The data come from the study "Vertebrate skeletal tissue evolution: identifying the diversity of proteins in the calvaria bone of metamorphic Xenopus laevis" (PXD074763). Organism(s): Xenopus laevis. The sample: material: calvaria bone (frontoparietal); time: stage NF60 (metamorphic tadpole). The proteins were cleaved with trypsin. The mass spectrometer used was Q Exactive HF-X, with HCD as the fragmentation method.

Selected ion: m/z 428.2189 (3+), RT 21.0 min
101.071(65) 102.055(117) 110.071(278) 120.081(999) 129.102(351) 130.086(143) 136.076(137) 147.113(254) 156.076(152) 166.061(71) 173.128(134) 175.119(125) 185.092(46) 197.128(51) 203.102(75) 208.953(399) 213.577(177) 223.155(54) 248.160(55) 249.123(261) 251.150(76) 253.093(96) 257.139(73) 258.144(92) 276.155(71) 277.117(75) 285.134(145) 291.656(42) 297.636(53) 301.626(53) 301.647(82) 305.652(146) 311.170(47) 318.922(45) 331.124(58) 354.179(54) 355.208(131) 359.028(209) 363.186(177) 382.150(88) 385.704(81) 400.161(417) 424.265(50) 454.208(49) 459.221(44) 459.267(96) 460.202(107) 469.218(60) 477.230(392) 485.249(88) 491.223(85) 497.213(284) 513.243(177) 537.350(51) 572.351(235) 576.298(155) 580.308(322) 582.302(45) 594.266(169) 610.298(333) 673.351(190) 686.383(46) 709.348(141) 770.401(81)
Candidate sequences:
- FDHIPPVNSEK - very strong
Modified residues: none
Mass error: -0.4 ppm
Explained intensity: 56%
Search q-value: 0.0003
Annotated peaks: {"imm. E": 102.055, "imm. H": 110.071, "imm. F": 120.081, "y1-H2O+": 129.102, "y1-NH3+": 130.086, "y1+": 147.113, "PV internal": 197.128, "HI-CO internal": 223.155, "HI internal": 251.150, "DH internal": 253.093, "y2-H2O+": 258.144, "y2+": 276.155, "b5++": 305.652, "PVN internal": 311.170, "NSE internal": 331.124, "b6++": 354.179, "y3+": 363.186, "b3-H2O+": 382.150, "y7++": 385.704, "b3+": 400.161, "y4-H2O+": 459.221, "y4-NH3+": 460.202, "y4+": 477.230, "a4+": 485.249, "b4+": 513.243, "y5+": 576.298, "a5+": 582.302, "b5+": 610.298, "y6+": 673.351, "y7+": 770.401}